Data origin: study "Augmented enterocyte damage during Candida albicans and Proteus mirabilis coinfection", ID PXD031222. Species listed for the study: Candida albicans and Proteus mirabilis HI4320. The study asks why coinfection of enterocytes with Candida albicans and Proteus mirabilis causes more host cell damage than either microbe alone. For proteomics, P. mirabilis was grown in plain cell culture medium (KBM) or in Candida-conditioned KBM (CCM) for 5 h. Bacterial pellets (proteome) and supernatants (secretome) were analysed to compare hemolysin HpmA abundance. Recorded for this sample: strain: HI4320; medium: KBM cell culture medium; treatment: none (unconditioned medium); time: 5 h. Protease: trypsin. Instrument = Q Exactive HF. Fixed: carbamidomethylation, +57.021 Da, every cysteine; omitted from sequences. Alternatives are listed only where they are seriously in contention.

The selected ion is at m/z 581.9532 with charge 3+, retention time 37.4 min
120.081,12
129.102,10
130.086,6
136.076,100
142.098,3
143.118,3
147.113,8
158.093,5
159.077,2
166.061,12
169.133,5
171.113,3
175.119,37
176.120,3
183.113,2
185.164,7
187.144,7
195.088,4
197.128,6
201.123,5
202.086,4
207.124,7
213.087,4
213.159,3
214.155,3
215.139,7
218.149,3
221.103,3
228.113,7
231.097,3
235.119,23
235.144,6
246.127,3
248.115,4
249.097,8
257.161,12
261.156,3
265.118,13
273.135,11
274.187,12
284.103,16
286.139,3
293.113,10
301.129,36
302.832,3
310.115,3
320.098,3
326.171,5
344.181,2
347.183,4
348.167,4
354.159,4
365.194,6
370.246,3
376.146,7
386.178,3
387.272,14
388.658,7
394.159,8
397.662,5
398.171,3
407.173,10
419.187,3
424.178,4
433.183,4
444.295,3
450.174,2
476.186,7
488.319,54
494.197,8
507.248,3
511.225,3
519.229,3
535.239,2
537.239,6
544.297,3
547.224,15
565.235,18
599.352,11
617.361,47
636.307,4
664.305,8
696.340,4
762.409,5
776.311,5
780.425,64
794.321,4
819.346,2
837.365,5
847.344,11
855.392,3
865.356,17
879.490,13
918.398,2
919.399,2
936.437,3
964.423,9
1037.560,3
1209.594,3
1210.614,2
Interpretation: YHPHGDSAVYETIVR
Confidence in the match: 0.99
Alternative assignments: none
Mods: none | Chemical formula: C78H114N22O24 | Calculated mass: 1742.8376 Da | Precursor error: +0.1 ppm | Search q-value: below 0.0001 | Source protein: DNA gyrase subunit A (gyrA, B4EZ29) | Location: 77-91 | Precursor neutral mass: 1742.838 Da
Fragment annotation: {"immonium Y": 136.08, "int. AV-28": 143.12, "y1-17": 158.09, "int. SA": 159.08, "int. AV": 171.11, "y1": 175.12, "y1 isotope": 176.12, "int. IV-28": 185.16, "int. TI-28": 187.14, "int. HG": 195.09, "int. TI-18": 197.13, "int. HP-28": 207.12, "int. ET-18": 213.09, "int. IV": 213.16, "int. TI": 215.14, "int. ET": 231.10, "int. HP": 235.12, "y2-17": 257.16, "int. YE-28": 265.12, "a2": 273.14, "y2": 274.19, "int. YE": 293.11, "b2": 301.13, "int. HGD": 310.12, "int. ETI-18": 326.17, "int. ETI": 344.18, "y3-17": 370.25, "y3": 387.27, "b7-18^2+": 388.66, "int. YET": 394.16, "b7^2+": 397.66, "b8-18^2+": 424.18, "b8^2+": 433.18, "y4": 488.32, "int. PHGDS": 494.20, "a4": 507.25, "b4": 535.24, "int. PHGDSA": 565.24, "y5-18": 599.35, "y5": 617.36, "y6-18": 762.41, "b7-18": 776.31, "y6": 780.43, "b7": 794.32, "a8": 837.37, "b8-18": 847.34, "b8": 865.36, "y7": 879.49, "a9": 936.44, "b9": 964.42, "y9": 1037.56, "y11": 1209.59}